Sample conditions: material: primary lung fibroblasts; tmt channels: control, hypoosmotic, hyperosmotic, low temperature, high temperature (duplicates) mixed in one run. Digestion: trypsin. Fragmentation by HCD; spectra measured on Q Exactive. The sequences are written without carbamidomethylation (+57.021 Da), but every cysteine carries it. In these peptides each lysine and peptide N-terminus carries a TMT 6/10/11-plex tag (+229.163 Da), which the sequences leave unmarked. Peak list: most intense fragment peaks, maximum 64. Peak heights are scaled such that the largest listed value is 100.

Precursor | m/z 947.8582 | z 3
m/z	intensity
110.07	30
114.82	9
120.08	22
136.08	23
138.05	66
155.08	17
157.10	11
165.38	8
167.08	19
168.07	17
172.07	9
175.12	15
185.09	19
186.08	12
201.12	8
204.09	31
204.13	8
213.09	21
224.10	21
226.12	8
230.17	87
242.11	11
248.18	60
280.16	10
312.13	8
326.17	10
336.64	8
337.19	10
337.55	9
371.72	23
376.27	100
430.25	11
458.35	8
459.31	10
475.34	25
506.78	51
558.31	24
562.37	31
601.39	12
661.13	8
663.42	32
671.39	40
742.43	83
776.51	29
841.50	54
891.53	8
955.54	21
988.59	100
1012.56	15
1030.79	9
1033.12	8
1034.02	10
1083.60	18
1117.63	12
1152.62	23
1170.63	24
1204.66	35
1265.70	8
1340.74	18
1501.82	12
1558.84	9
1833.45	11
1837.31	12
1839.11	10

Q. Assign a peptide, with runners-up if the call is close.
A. {"AEQLAVNGASLGPSISEPDLTSVK": "confident"}

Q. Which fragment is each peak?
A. 376.27 y1, 475.34 y2, 562.37 y3, 663.42 y4, 776.51 y5, 891.53 y6, 988.59 y7, 1117.63 y8, 1204.66 y9, 1501.82 y12, 1558.84 y13, 430.25 b2, 558.31 b3, 671.39 b4, 742.43 b5, 841.50 b6, 955.54 b7, 1012.56 b8, 1083.60 b9, 1170.63 b10, 1340.74 b12, 1152.62 b10-H2O, 1265.70 b11-H2O, 155.08 int(GP), 157.10 int(PS-CO), 167.08 int(PS-H2O), 172.07 int(NG), 185.09 int(PS), 201.12 int(SL), 213.09 int(PD), 224.10 int(GPS-H2O), 242.11 int(GPS), 326.17 int(PDL), 230.17 tag ion

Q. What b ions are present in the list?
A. b2, b3, b4, b5, b6, b7, b8, b9, b10 and b12.

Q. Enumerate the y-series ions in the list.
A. y1, y2, y3, y4, y5, y6, y7, y8, y9, y12 and y13.

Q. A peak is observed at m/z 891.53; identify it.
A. Ion y6 is the peak at m/z 891.53: the last 6 residues (DLTSVK), charge 1+.

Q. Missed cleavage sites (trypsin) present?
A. No missed sites.